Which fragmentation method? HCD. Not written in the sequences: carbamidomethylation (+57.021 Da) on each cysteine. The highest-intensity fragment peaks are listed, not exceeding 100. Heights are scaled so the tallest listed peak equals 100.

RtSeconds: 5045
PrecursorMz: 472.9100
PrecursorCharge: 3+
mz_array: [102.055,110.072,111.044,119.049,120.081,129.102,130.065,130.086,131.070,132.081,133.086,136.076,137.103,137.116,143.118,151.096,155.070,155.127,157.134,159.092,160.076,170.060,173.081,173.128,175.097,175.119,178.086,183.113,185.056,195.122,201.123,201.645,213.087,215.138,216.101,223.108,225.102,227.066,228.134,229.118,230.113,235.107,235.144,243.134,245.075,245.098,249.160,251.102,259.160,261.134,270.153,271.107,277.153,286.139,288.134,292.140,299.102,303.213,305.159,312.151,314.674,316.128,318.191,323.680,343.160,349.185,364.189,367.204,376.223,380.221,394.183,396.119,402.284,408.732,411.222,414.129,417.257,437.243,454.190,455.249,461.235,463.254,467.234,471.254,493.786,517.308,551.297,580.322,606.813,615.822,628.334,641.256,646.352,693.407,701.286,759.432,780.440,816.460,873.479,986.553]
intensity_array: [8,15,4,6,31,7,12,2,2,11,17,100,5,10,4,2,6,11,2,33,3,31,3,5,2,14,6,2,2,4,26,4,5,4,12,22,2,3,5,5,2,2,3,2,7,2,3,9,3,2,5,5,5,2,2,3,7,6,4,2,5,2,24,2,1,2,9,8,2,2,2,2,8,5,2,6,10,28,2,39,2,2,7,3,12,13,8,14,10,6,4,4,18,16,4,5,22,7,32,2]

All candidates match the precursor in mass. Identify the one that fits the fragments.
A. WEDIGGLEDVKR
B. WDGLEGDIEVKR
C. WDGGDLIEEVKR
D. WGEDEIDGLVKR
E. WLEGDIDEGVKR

The answer is A.

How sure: high
Peaks accounted for: 159.092 = imm W, 873.479 = y8, 437.243 = y8^2+, 646.352 = y5, 175.119 = y1, 517.308 = y4, 493.786 = y9^2+, 606.813 = y11-H2O^2+, 102.055 = imm E, 402.284 = y3, 551.297 = y10^2+, 816.460 = y7, 467.234 = parent-NH3^3+, 303.213 = y2, 615.822 = y11^2+, 228.134 = int. IGG, 408.732 = y7^2+, 314.674 = y5-H2O^2+, 759.432 = y6, 201.645 = y3^2+, 628.334 = y5-H2O, 259.160 = y4^2+, 316.128 = b2, 986.553 = y9, 380.221 = y6^2+, 286.139 = int. DIG, 323.680 = y5^2+, 288.134 = a2, 343.160 = int. DIGG